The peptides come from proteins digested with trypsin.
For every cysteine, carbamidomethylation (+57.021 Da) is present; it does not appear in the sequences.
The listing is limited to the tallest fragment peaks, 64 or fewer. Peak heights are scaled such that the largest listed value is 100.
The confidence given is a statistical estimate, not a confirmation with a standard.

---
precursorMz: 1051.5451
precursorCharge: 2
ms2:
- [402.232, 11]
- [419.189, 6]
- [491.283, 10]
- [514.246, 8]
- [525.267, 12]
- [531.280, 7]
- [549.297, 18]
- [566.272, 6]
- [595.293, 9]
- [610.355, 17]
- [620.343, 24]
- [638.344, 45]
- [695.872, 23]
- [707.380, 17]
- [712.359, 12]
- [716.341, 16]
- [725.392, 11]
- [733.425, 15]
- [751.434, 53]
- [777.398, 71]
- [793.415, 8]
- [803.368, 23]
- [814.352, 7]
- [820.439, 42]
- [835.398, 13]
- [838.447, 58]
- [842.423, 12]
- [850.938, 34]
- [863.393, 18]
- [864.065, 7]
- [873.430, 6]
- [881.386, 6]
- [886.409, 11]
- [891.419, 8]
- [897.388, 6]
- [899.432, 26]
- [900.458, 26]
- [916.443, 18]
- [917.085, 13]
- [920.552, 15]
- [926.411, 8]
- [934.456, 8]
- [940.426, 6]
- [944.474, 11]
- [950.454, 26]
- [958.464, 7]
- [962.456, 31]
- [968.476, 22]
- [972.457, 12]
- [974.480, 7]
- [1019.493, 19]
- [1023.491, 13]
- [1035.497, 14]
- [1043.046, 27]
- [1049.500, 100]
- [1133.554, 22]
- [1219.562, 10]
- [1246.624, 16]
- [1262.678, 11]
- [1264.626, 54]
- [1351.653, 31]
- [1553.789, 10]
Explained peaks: {"402.232": "y4", "491.283": "int(LTYL)", "525.267": "b4", "549.297": "y5", "610.355": "a5", "620.343": "b5-H2O", "638.344": "b5", "712.359": "y6", "733.425": "b6-H2O", "751.434": "b6", "968.476": "y8", "1262.678": "b11", "1264.626": "y11", "1351.653": "y12", "1553.789": "b13"}
Interpretation: FLTYLLSPQAQQYFVGNI
Posterior probability: 0.99
Runners-up: none found
Chemical formula: C101H148N22O27
Theoretical neutral mass: 2101.0884 Da
Order not shown by the fragments: F1-Y4, P8-A10, V15-I18